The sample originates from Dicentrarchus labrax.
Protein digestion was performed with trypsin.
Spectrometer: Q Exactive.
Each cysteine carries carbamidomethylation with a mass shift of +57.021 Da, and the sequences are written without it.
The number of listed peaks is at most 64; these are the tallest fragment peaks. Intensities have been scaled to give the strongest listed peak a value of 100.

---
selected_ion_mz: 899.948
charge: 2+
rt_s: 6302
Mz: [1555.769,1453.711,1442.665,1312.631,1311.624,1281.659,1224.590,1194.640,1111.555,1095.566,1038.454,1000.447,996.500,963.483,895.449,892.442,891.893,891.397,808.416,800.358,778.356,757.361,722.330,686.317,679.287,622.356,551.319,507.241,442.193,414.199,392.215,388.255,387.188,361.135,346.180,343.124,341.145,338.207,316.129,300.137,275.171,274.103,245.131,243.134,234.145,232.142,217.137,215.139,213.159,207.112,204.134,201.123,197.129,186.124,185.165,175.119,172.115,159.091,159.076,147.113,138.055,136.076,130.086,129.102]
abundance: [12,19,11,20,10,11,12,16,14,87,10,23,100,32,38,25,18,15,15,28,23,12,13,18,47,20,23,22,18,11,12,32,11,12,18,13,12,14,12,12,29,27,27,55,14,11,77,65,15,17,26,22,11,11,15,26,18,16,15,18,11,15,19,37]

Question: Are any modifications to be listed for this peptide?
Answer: None to report.

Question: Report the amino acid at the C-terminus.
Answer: It is lysine (K).

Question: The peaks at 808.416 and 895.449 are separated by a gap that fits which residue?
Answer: Gap: 87.033 | Match: serine (S) | Residue mass: 87.032

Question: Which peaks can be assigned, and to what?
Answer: {"147.113": "y1 +K", "204.134": "y2 +G", "275.171": "y3 +A", "388.255": "y4 +L", "551.319": "y5 +Y", "622.356": "y6 +A", "808.416": "y8 +GE", "895.449": "y9 +S", "996.500": "y10 +T", "1095.566": "y11 +V", "1194.640": "y12 +V", "1281.659": "y13 +S", "1453.711": "y15 +GD", "245.131": "b2 +ML", "346.180": "b3 +T", "129.102": "y1-H2O", "130.086": "y1-NH3", "186.124": "y2-H2O", "686.317": "b7-H2O", "217.137": "a2", "159.076": "internal-TG", "197.129": "internal-LT-H2O", "201.123": "internal-VT", "215.139": "internal-LT", "274.103": "internal-TGD", "361.135": "internal-TGDS", "387.188": "internal-LTGD", "136.076": "Imm-Y"}

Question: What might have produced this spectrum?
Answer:
1. MLTGDSVVTSGEAYLAGK (firm, 99%)

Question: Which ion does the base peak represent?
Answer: m/z 996.500 is labelled y10, which refers to the last 10 residues (TSGEAYLAGK), charge 1+.

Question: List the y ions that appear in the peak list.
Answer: y1, y2, y3, y4, y5, y6, y8, y9, y10, y11, y12, y13 and y15.

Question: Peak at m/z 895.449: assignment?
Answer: At m/z 895.449: y9, corresponding to the last 9 residues (SGEAYLAGK), charge 1+.